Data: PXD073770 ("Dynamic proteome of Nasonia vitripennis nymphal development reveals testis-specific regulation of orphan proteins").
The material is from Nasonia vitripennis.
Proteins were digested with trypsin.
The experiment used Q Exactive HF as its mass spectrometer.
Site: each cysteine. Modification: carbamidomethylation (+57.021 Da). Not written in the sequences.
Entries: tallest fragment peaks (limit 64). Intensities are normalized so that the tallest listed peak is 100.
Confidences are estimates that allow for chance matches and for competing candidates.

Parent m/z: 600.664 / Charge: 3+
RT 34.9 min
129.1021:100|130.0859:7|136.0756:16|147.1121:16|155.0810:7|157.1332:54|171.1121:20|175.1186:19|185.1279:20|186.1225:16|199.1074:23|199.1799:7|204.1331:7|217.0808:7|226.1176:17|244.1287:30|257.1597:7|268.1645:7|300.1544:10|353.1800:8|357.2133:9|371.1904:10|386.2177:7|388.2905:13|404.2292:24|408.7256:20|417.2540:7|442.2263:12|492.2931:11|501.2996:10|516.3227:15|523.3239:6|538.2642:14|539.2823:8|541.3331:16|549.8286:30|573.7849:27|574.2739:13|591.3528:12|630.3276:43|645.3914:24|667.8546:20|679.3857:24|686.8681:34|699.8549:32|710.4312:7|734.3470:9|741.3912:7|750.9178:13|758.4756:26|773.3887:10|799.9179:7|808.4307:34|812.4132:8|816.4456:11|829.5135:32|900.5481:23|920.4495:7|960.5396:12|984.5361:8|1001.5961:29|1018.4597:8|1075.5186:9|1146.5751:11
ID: AIDKLLASGDHYVNKR (confident)
Modified residues: none
Molecular formula: C79H130N24O24
Monoisotopic mass: 1798.9690 Da
Protein: RRM domain-containing protein (100119193, A0A7M7H8J1)
Protein positions: 208-223
Protein's organism: Nasonia vitripennis
Precursor neutral mass: 1798.970 Da
Labelled peaks: 175.1186 -> y1, 417.2540 -> y3, 516.3227 -> y4, 679.3857 -> y5, 816.4456 -> y6, 408.7256 -> y6^2, 1075.5186 -> y9, 538.2642 -> y9^2, 1146.5751 -> y10, 573.7849 -> y10^2, 630.3276 -> y11^2, 686.8681 -> y12^2, 750.9178 -> y13^2, 808.4307 -> y14^2, 185.1279 -> b2, 300.1544 -> b3, 541.3331 -> b5, 984.5361 -> b10, 799.9179 -> y14-NH3^2, 523.3239 -> b5-H2O, 157.1332 -> a2, 357.2133 -> int(IDK), 136.0756 -> Y immonium